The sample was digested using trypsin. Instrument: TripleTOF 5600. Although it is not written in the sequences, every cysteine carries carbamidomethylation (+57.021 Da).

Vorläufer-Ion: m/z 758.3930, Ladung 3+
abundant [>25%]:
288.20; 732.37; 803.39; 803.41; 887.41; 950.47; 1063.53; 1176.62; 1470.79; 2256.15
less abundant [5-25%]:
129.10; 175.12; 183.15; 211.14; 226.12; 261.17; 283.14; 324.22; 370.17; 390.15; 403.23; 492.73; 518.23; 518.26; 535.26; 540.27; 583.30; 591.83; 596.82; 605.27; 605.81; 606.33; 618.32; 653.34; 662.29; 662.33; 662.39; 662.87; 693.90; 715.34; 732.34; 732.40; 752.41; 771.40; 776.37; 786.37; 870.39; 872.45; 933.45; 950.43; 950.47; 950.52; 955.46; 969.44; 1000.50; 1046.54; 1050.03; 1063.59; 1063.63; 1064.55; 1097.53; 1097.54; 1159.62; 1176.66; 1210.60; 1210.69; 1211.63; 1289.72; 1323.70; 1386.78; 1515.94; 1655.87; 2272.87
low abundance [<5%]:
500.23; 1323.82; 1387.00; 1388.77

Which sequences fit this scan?
KSCAASGPQPLLLFANSQDIR
ID confidence: 0.99

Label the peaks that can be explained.
m/z 950.47: y8
m/z 803.41: y7
m/z 887.41: b9
m/z 1470.79: b14
m/z 732.37: y6
m/z 1176.62: y10
m/z 288.20: y2
m/z 1063.53: y9
m/z 1097.54: b11
m/z 618.32: y5
m/z 1386.78: y12
m/z 933.45: y8-NH3
m/z 403.23: y3
m/z 605.81: b12^2+
m/z 693.90: y12^2+
m/z 1210.60: b12
m/z 1323.70: b13
m/z 771.40: b15^2+
m/z 324.22: int(PLL)
m/z 492.73: b10^2+
m/z 518.23: b5
m/z 786.37: y7-NH3
m/z 1050.03: b20^2+
m/z 752.41: parent-H2O^3+
m/z 1046.54: y9-NH3
m/z 605.27: b6
m/z 175.12: y1
m/z 211.14: int(PL)
m/z 653.34: b13-H2O^2+
m/z 715.34: y6-NH3
m/z 1655.87: b16
m/z 870.39: b9-NH3
m/z 662.29: b7
m/z 1159.62: y10-NH3
m/z 540.27: b11-H2O^2+
m/z 283.14: int(GPQ)
m/z 1289.72: y11
m/z 500.23: b5-H2O